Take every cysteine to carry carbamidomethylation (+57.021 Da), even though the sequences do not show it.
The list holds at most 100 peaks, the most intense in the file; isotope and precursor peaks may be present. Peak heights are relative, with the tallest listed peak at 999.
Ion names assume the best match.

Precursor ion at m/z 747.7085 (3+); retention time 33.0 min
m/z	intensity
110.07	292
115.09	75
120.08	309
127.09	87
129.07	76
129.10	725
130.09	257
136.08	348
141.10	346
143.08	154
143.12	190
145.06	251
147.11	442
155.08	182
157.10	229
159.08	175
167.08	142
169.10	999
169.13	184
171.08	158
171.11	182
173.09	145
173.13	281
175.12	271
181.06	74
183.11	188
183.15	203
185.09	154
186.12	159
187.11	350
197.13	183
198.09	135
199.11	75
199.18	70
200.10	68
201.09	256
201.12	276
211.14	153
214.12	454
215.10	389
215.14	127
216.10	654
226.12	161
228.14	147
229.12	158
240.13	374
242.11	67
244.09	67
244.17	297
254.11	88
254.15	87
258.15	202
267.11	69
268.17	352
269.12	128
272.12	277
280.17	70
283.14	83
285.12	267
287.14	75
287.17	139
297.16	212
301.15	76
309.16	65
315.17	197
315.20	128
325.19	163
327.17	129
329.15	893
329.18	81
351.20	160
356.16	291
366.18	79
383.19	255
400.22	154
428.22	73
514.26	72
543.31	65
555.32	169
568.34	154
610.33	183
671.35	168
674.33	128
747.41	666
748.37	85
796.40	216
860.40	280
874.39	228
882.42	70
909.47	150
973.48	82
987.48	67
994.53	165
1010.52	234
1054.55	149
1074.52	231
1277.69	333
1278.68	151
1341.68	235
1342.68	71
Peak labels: 110.07: H immonium, 129.10: y1-H2O, 130.09: y1-NH3, 147.11: y1, 186.12: a3, 214.12: b3, 301.15: a4, 309.16: y5++, 315.20: y3-H2O, 329.15: b4, 400.22: a5, 428.22: b5, 610.33: y6-CH4SO, 671.35: y13++, 674.33: y6, 796.40: y8-CH4SO, 860.40: y8, 882.42: b11-H2O, 909.47: y9-CH4SO, 973.48: y9, 1074.52: y10, 1277.69: y13-CH4SO, 1278.68: y13-CH4SO isotope, 1341.68: y13, 1342.68: y13 isotope
Top hit: GGVDVSGAVSAPAVTLGEGHM[+15.9949]SVK (0.90)
Theoretical neutral mass: 2240.1107 Da
Precursor error: -3.1 ppm
Bond coverage: 10 of 23
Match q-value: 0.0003
From protein: AHNAK nucleoprotein (AHNAK, A0ABI8ARF9)
Species: Felis catus
Observed mass: 2240.104 Da
Order not shown by the fragments: G1-V3, S6-A11, P12-V14, G17-E18, H20-V23

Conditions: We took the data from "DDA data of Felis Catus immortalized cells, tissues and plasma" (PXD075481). Source organism: Felis catus. Recorded for this sample: material: brain tissue; health: healthy. The proteins had been digested by trypsin. Run on Q Exactive HF, fragmented with HCD.